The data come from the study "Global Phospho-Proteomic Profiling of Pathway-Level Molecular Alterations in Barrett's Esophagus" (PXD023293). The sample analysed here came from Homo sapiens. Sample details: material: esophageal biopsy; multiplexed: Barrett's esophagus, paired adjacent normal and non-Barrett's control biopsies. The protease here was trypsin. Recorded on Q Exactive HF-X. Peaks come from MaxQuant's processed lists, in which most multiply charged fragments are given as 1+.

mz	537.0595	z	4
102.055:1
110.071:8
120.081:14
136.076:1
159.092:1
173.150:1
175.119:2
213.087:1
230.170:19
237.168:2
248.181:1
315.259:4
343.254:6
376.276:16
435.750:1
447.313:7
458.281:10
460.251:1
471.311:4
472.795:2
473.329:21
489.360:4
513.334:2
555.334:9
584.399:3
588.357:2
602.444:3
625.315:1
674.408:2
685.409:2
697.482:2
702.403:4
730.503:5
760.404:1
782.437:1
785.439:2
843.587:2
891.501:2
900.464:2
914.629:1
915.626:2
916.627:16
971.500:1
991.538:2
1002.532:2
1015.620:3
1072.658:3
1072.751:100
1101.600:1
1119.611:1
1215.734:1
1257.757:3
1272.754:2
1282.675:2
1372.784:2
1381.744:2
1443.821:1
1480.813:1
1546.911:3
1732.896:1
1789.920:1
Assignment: (+229.16)-LDPFADGGK(+229.16)TPDPK(+229.16), very strong, 99%
Calculated monoisotopic mass: 2144.2086 Da
Precursor error: +0.1 ppm
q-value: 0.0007
From protein: Splicing factor 3B subunit 1 (SF3B1, O75533)
Residues: 133-146
Residues whose order the peaks leave open: G7-T10
Peak assignments:
| m/z | ion |
|---|---|
| 473.329 | y2 |
| 230.170 | cleaved tag |
| 376.276 | y1 |
| 120.081 | F immonium |
| 458.281 | b2 |
| 555.334 | b3 |
| 343.254 | b1 |
| 702.403 | b4 |
| 315.259 | a1 |
| 1257.757 | y8 |
| 674.408 | a4 |
| 685.409 | y4 |
| 237.168 | y2++ |
| 1372.784 | y9 |
| 588.357 | y3 |
| 1443.821 | y10 |